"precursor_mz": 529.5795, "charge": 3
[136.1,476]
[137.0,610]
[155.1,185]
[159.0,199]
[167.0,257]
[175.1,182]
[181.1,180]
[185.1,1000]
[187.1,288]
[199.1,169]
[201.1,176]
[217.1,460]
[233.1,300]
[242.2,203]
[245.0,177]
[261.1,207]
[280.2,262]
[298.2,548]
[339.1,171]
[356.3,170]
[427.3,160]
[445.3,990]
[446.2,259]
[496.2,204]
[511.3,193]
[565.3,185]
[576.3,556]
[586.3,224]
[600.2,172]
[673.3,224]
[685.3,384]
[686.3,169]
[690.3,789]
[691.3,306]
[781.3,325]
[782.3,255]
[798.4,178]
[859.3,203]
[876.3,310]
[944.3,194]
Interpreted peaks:
  185.1 y1
  298.2 y2
  445.3 y3
  576.3 y4
  690.3 y5
  876.3 y7
  245.0 b2
  496.2 b4
  356.3 b6²⁺
  167.0 y1-H2O
  280.2 y2-H2O
  427.3 y3-H2O
  673.3 y5-NH3
  565.3 b5-H2O
  217.1 a2
  446.2 y3 13C
  691.3 y5 13C
Best candidate: DEK[Label:13C(6)15N(2)]DSQGENMFLR[Label:13C(6)15N(4)]
Match probability: 0.99
Other possibilities: none
Modifications: a heavy SILAC label on K3 and a heavy SILAC label on R13; Calculated mass: 1585.7161 Da; Matched intensity: 55%; Protein match: Nuclear pore complex protein Nup93 (NUP93, Q8N1F7); Protein positions: 556-568; Protein's organism: Homo sapiens; Order not fixed by the main ion series: D1-E2, K3-D4, S5-Q6, G7-E8

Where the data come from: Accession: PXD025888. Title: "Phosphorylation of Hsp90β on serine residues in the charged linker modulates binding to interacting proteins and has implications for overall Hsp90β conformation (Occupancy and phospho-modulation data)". Sample source (organism): Homo sapiens. These spectra were measured on Orbitrap Fusion. The fragment scans are low resolution (about ±0.5 m/z).